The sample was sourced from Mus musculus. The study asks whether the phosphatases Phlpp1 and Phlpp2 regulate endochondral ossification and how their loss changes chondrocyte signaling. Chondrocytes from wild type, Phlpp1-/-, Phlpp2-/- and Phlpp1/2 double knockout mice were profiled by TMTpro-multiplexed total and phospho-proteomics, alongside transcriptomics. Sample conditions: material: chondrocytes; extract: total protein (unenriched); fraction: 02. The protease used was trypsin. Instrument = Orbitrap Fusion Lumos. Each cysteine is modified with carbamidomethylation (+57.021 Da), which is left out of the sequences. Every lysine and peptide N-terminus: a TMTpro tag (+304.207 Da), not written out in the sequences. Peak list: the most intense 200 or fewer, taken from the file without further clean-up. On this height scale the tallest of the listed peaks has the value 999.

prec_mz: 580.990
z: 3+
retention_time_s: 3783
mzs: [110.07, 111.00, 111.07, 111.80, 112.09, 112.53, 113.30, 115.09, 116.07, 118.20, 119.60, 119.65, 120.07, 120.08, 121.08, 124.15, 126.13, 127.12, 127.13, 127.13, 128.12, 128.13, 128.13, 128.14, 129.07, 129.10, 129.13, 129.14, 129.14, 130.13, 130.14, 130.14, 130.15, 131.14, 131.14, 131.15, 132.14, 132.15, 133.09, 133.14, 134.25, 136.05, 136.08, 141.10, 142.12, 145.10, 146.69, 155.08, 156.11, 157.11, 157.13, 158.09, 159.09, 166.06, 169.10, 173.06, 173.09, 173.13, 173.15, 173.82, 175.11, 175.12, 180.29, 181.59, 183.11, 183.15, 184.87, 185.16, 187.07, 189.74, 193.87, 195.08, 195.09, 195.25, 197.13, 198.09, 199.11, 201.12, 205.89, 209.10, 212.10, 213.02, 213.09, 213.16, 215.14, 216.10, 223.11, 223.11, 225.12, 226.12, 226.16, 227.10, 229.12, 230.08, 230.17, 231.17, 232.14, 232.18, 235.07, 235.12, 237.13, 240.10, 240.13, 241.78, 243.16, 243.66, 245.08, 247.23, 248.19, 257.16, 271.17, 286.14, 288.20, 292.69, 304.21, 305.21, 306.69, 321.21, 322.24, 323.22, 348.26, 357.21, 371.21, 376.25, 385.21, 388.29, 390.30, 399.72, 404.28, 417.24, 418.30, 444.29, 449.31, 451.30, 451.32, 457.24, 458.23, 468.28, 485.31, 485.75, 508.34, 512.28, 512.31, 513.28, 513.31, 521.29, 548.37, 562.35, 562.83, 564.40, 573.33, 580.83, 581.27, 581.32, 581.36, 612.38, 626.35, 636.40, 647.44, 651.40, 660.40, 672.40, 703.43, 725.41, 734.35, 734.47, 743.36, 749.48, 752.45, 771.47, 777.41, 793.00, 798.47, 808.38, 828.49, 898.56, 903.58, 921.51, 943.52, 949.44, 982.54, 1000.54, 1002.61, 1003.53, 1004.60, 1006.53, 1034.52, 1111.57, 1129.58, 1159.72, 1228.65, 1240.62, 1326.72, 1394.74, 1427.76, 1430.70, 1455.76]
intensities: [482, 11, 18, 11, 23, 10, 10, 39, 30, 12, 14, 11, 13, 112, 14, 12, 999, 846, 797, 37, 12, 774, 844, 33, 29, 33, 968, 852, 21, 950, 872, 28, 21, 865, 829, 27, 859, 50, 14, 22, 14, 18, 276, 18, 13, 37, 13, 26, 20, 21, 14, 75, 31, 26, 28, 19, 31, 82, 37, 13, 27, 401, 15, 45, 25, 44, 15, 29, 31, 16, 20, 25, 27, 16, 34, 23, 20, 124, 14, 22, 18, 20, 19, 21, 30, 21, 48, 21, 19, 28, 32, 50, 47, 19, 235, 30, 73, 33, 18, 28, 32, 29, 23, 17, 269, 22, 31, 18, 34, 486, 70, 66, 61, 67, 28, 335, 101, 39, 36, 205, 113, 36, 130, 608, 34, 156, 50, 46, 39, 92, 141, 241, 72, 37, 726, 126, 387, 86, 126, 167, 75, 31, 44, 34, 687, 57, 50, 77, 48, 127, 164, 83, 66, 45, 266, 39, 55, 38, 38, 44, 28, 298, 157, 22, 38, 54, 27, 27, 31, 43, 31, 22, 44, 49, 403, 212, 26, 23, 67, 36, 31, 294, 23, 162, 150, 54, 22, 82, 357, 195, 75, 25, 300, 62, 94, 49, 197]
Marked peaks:
175.12,y_1
288.20,y_2
444.29,y_4
573.33,y_5
672.40,y_6
771.47,y_7
828.49,y_8
943.52,y_9
1000.54,y_10
1129.58,y_11
1228.65,y_12
376.25,b_1
513.31,b_2
257.16,b_2^2
612.38,b_3
306.69,b_3^2
371.21,b_4^2
399.72,b_5^2
457.24,b_6^2
485.75,b_7^2
157.11,y_1-H2O
158.09,y_1-NH3
271.17,y_2-NH3
982.54,y_10-H2O
1111.57,y_11-H2O
348.26,a_1
485.31,a_2
173.06,int. GD
185.16,int. VI-CO
187.07,int. EG
201.12,int. VE-CO
213.16,int. VI
229.12,int. VE
230.08,int. GDG
237.13,int. HV
286.14,int. VEG
385.21,int. GVVE
110.07,imm(H)
112.09,imm(R-NH3)
305.21,intact tag
126.13,reporter ion
127.12,reporter ion
127.13,reporter ion
127.13,reporter ion
128.13,reporter ion
128.13,reporter ion
128.14,reporter ion
129.13,reporter ion
129.14,reporter ion
129.14,reporter ion
130.13,reporter ion
130.14,reporter ion
130.14,reporter ion
130.15,reporter ion
131.14,reporter ion
131.14,reporter ion
131.15,reporter ion
132.14,reporter ion
132.15,reporter ion
133.14,reporter ion
111.07,imm(H)+i
ID: AHVEGDGVVEGVIR
Probability: 0.99
Chemical formula: C69[13C]7H126N20[15N]2O24; Calculated monoisotopic mass: 1739.9491 Da; Matched intensity: 68%; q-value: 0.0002; Source protein: Structural maintenance of chromosomes flexible hinge domain-containing protein 1 (Smchd1, Q6P5D8)